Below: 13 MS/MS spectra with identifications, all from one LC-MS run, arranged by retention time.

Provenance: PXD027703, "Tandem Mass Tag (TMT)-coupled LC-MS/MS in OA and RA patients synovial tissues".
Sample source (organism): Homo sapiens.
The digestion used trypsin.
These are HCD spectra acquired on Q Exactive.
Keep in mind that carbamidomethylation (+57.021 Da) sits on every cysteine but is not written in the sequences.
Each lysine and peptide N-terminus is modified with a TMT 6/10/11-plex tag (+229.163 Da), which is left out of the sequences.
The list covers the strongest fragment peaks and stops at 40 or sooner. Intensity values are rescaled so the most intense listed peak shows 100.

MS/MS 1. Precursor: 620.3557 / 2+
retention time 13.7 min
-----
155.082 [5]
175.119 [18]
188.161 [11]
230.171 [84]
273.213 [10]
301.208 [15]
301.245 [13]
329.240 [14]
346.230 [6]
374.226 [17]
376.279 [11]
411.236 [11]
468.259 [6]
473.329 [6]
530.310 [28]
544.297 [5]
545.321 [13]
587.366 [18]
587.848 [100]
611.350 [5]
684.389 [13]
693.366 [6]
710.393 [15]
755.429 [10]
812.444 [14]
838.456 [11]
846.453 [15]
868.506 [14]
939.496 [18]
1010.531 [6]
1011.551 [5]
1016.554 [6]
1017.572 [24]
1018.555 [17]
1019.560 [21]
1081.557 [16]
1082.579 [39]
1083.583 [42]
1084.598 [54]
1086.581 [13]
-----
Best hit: ATGAPGAGPGVR
Confidence in the match: very high
Theoretical neutral mass: 1238.6934 Da
Error: +2.8 ppm
Explained intensity: 35%
Protein's organism: Homo sapiens
Ions assigned: 175.119 (y1); 710.393 (y8); 838.456 (y10); 939.496 (y11); 301.208 (b1); 530.310 (b4); 684.389 (b6); 755.429 (b7); 812.444 (b8); 411.236 (y4-17); 468.259 (y5-17); 693.366 (y8-17); 273.213 (a1); 611.350 (prec-18^2); 230.171 (intact tag)

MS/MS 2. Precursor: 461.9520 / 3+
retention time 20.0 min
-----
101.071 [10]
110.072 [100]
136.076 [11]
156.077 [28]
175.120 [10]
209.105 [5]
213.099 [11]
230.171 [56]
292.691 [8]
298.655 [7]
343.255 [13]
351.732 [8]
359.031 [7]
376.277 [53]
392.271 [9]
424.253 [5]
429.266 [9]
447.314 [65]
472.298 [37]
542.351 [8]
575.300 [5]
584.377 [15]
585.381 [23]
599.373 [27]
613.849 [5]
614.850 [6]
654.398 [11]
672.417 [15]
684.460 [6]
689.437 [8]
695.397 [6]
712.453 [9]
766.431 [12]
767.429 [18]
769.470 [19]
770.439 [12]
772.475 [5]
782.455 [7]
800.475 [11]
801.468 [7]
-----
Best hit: IEISQHAK
Confidence in the match: very high
Theoretical neutral mass: 1382.8287 Da
Error: +3.9 ppm
Explained intensity: 60%
Protein's organism: Homo sapiens
Ions assigned: 376.277 (y1); 447.314 (y2); 584.377 (y3); 292.691 (y3^2); 343.255 (b1); 472.298 (b2); 585.381 (b3); 672.417 (b4); 800.475 (b5); 772.475 (a5); 209.105 (internal-HA); 101.071 (imm Q); 110.072 (imm H); 230.171 (intact tag)

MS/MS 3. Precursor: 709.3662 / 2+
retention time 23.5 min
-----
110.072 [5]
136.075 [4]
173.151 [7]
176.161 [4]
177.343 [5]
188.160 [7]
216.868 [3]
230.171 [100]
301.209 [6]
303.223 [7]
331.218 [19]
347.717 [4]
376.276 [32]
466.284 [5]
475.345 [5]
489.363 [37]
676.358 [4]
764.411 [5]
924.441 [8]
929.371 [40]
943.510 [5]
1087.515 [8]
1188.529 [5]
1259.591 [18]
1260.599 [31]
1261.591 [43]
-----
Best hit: TYCCDLK
Confidence in the match: very high
Theoretical neutral mass: 1416.7147 Da
Error: +2.2 ppm
Explained intensity: 62%
Protein's organism: Homo sapiens
Ions assigned: 376.276 (y1); 489.363 (y2); 924.441 (y5); 1087.515 (y6); 331.218 (b1); 929.371 (b5); 303.223 (a1); 466.284 (a2); 136.075 (imm Y); 230.171 (intact tag)

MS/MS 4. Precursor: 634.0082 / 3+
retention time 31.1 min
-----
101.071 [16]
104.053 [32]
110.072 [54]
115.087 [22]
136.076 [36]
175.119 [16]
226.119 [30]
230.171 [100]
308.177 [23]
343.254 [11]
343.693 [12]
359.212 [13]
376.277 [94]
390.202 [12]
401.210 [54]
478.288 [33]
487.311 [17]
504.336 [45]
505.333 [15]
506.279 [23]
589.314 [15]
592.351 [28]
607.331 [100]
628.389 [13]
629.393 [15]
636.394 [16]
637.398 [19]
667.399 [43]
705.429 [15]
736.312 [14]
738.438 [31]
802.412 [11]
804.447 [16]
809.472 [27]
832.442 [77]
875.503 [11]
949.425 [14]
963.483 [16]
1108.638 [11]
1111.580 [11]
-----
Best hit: EFTPQMQAAYQK
Confidence in the match: very high
Theoretical neutral mass: 1898.9966 Da
Error: +3.2 ppm
Explained intensity: 66%
Protein's organism: Homo sapiens
Ions assigned: 376.277 (y1); 504.336 (y2); 667.399 (y3); 738.438 (y4); 809.472 (y5); 359.212 (b1); 506.279 (b2); 607.331 (b3); 832.442 (b5); 963.483 (b6); 487.311 (y2-17); 589.314 (b3-18); 478.288 (a2); 804.447 (a5); 226.119 (internal-PQ); 101.071 (imm Q); 104.053 (imm M); 136.076 (imm Y); 230.171 (intact tag)

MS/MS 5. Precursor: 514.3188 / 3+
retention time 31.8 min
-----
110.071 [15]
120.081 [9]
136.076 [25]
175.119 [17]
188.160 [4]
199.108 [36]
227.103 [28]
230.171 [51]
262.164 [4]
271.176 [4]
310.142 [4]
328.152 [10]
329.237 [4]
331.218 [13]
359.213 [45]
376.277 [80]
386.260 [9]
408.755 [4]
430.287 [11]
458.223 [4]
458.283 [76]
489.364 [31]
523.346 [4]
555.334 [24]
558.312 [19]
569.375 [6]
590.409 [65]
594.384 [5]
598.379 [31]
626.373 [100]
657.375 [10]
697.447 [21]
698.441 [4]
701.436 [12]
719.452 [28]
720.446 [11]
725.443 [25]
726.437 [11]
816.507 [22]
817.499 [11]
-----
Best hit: EVPAVPETLK
Confidence in the match: very high
Theoretical neutral mass: 1539.9278 Da
Error: +4.4 ppm
Explained intensity: 80%
Protein's organism: Homo sapiens
Ions assigned: 376.277 (y1); 489.364 (y2); 590.409 (y3); 719.452 (y4); 816.507 (y5); 408.755 (y5^2); 359.213 (b1); 458.283 (b2); 555.334 (b3); 626.373 (b4); 725.443 (b5); 701.436 (y4-18); 331.218 (a1); 430.287 (a2); 598.379 (a4); 697.447 (a5); 199.108 (internal-PE-28); 227.103 (internal-PE); 310.142 (internal-PET-18); 328.152 (internal-PET); 230.171 (intact tag)

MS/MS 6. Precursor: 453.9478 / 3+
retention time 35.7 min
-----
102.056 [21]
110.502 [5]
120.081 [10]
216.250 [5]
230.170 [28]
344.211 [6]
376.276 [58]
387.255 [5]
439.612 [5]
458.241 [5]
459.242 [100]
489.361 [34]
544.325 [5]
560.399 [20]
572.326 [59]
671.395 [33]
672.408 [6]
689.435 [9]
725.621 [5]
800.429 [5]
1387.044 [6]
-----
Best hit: NDLVEALK
Confidence in the match: very high
Theoretical neutral mass: 1358.8175 Da
Error: +3.0 ppm
Explained intensity: 90%
Protein's organism: Homo sapiens
Ions assigned: 376.276 (y1); 489.361 (y2); 560.399 (y3); 689.435 (y4); 344.211 (b1); 459.242 (b2); 572.326 (b3); 671.395 (b4); 800.429 (b5); 672.408 (y4-17); 544.325 (a3); 102.056 (imm E); 230.170 (intact tag)

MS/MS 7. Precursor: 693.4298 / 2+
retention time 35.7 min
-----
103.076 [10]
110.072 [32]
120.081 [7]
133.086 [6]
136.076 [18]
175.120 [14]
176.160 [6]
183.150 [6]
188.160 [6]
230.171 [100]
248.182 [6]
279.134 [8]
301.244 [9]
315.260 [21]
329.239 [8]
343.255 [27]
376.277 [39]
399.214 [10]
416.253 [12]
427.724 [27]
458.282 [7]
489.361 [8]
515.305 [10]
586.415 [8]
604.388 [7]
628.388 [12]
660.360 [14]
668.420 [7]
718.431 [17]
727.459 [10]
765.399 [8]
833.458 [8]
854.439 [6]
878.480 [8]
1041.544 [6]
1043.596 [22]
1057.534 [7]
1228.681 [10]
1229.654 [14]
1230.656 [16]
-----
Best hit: LPLDGGLDK
Confidence in the match: high
Theoretical neutral mass: 1384.8332 Da
Error: +8.6 ppm
Explained intensity: 43%
Protein's organism: Homo sapiens
Ions assigned: 376.277 (y1); 604.388 (y3); 718.431 (y5); 833.458 (y6); 1043.596 (y8); 343.255 (b1); 668.420 (b4); 315.260 (a1); 230.171 (intact tag)

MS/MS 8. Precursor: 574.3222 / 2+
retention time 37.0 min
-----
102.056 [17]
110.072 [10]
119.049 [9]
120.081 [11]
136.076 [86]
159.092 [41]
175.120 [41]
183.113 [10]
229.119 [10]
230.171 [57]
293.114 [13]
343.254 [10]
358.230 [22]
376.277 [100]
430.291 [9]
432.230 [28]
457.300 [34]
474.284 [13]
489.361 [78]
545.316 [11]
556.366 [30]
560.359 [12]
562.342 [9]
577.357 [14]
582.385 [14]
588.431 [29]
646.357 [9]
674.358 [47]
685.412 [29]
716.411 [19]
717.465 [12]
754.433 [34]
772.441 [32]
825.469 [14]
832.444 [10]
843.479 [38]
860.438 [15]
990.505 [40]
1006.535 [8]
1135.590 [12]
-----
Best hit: SDLEWLR
Confidence in the match: very high
Theoretical neutral mass: 1146.6236 Da
Error: +5.4 ppm
Explained intensity: 29%
Protein's organism: Homo sapiens
Ions assigned: 175.120 (y1); 474.284 (y3); 716.411 (y5); 432.230 (b2); 545.316 (b3); 674.358 (b4); 860.438 (b5); 832.444 (a5); 102.056 (imm E); 159.092 (imm W); 230.171 (intact tag)
Probably mixed in: QVVESAYEVIK, 3+, precursor 575.01. Ions: 376.277 (y1); 457.300 (b2); 489.361 (y2); 556.366 (b3); 588.431 (y3); 685.412 (b4); 772.441 (b5); 843.479 (b6); 1135.590 (b8)

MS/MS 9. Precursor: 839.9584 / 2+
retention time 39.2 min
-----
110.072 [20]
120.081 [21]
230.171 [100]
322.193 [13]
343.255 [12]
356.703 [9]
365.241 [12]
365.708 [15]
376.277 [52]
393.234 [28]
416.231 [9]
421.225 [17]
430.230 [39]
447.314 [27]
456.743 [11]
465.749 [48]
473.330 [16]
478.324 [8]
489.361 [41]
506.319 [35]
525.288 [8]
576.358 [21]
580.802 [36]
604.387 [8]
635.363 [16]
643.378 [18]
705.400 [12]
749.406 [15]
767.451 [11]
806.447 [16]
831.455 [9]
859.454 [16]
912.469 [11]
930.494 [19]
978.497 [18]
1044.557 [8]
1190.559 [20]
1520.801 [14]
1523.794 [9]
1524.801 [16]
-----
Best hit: YLENYYDLK
Confidence in the match: very high
Theoretical neutral mass: 1677.9020 Da
Error: +0.2 ppm
Explained intensity: 45%
Protein's organism: Homo sapiens
Ions assigned: 376.277 (y1); 489.361 (y2); 604.387 (y3); 767.451 (y4); 1044.557 (y6); 393.234 (b1); 506.319 (b2); 635.363 (b3); 749.406 (b4); 912.469 (b5); 1190.559 (b7); 365.241 (a1); 478.324 (a2); 831.455 (prec-17^2); 230.171 (intact tag)

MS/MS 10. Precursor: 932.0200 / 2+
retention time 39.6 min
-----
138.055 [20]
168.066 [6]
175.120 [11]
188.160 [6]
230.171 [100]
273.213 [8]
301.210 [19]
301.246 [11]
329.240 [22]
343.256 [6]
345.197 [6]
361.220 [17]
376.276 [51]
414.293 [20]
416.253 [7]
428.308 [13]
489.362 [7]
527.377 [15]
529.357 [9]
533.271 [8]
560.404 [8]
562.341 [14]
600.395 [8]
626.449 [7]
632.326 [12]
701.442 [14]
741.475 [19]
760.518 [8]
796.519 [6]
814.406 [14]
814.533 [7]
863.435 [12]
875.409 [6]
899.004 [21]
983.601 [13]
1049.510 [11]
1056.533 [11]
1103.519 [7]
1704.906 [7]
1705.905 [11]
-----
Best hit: VVTATLWGEDADK
Confidence in the match: very high
Theoretical neutral mass: 1862.0191 Da
Error: +3.4 ppm
Explained intensity: 50%
Protein's organism: Homo sapiens
Ions assigned: 376.276 (y1); 562.341 (y3); 863.435 (y6); 1049.510 (y7); 632.326 (y9^2); 329.240 (b1); 428.308 (b2); 529.357 (b3); 600.395 (b4); 701.442 (b5); 814.533 (b6); 796.519 (b6-18); 301.246 (a1); 230.171 (intact tag)
Probably mixed in: AILVDLEPGTM[Oxidation]DSVR, 2+, precursor 931.00. Ions: 175.120 (y1); 361.220 (y3); 414.293 (b2); 527.377 (b3); 626.449 (b4); 741.475 (b5); 983.601 (b7)

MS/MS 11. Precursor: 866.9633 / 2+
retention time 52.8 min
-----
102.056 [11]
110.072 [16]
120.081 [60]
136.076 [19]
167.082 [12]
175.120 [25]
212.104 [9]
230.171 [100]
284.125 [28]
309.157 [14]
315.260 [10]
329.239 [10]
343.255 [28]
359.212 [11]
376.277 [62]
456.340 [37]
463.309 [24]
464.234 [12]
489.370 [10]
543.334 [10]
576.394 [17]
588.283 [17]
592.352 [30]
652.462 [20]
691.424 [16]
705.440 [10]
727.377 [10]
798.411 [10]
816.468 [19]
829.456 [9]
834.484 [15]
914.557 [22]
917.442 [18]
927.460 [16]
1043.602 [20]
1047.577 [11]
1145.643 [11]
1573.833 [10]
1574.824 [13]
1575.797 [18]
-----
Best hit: EGGDVTELLAALCR
Confidence in the match: high
Theoretical neutral mass: 1731.9028 Da
Error: +5.3 ppm
Explained intensity: 26%
Protein's organism: Homo sapiens
Ions assigned: 175.120 (y1); 816.468 (y7); 1145.643 (y10); 359.212 (b1); 588.283 (b4); 917.442 (b7); 102.056 (imm E); 230.171 (intact tag)

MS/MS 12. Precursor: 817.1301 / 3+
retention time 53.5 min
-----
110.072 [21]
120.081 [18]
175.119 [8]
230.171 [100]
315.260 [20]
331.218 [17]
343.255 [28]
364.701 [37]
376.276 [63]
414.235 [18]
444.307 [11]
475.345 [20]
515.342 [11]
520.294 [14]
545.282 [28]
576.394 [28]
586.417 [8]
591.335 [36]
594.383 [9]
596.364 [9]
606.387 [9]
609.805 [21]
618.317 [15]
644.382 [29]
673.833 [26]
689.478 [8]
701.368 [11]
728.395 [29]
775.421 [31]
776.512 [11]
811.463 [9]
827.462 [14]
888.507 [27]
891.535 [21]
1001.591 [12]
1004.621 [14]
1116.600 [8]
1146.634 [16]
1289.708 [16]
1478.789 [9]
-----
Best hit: TLAEMLLQEAEEEKK
Confidence in the match: high
Theoretical neutral mass: 2448.3754 Da
Error: -2.8 ppm
Explained intensity: 37%
Protein's organism: Homo sapiens
Ions assigned: 376.276 (y1); 331.218 (b1); 444.307 (b2); 515.342 (b3); 644.382 (b4); 775.421 (b5); 888.507 (b6); 1001.591 (b7); 811.463 (prec-17^3); 230.171 (intact tag)

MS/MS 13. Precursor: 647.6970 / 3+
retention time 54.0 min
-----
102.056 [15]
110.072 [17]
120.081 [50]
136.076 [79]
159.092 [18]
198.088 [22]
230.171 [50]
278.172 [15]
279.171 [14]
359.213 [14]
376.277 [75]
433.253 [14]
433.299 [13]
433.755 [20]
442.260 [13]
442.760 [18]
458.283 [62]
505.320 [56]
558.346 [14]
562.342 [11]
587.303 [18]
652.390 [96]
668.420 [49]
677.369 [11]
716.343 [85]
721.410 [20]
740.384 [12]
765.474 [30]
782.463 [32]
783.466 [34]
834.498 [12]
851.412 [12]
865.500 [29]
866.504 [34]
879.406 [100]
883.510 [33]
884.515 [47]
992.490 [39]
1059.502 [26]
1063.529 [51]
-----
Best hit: NNEEYLALIFEK
Confidence in the match: very high
Theoretical neutral mass: 1940.0661 Da
Error: +1.6 ppm
Explained intensity: 56%
Protein's organism: Homo sapiens
Ions assigned: 376.277 (y1); 505.320 (y2); 652.390 (y3); 765.474 (y4); 587.303 (b3); 716.343 (b4); 879.406 (b5); 992.490 (b6); 1063.529 (b7); 851.412 (a5); 102.056 (imm E); 120.081 (imm F); 136.076 (imm Y); 230.171 (intact tag)